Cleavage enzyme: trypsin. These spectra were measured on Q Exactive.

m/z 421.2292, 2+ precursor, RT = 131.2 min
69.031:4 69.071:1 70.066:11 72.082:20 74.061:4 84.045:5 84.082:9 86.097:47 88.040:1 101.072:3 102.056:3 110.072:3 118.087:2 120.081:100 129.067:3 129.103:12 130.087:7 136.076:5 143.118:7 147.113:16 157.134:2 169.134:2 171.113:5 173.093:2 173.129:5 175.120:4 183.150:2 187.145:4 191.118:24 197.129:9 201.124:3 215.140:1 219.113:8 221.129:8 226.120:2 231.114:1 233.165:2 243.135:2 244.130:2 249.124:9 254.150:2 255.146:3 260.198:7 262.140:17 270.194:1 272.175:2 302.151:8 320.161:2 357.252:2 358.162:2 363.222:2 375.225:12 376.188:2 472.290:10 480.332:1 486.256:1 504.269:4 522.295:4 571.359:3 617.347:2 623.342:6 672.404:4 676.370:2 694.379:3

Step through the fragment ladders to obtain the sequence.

The 2+ precursor at m/z 421.2292 corresponds to a neutral mass of 840.444 Da.

y ions read from the C-terminal end; the starting point is water plus a proton (19.018):
y1 147.113: +128.095 = K
y2 262.140: +115.027 = D
y3 375.225: +113.085 = L/I
y4 522.295: +147.070 = F
y5 623.342: +101.047 = T
y6 694.379: +71.037 = A
From the last y ion up to MH+: 147.07 = F

b series, reading in from the N-terminus, initial value a proton (1.007):
b2 219.113: +218.106 = perhaps A + F (order unknown)
b3 320.161: +101.048 = T

With a calculated mass of 840.438 Da, FATFIDK is the matched peptide. The mass differences alone cannot distinguish L from I.

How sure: 0.90
What each peak is: 147.11 = y1, 262.14 = y2, 375.23 = y3, 522.30 = y4, 623.34 = y5, 694.38 = y6, 219.11 = b2, 320.16 = b3, 129.10 = y1-18, 130.09 = y1-17, 244.13 = y2-18, 676.37 = y6-18, 302.15 = b3-18, 191.12 = a2, 173.09 = int AT, 221.13 = int TF-28, 231.11 = int TF-18, 249.12 = int TF, 376.19 = int FID, 74.06 = imm(T), 84.08 = imm(K-17), 86.10 = imm(L/I), 88.04 = imm(D), 120.08 = imm(F)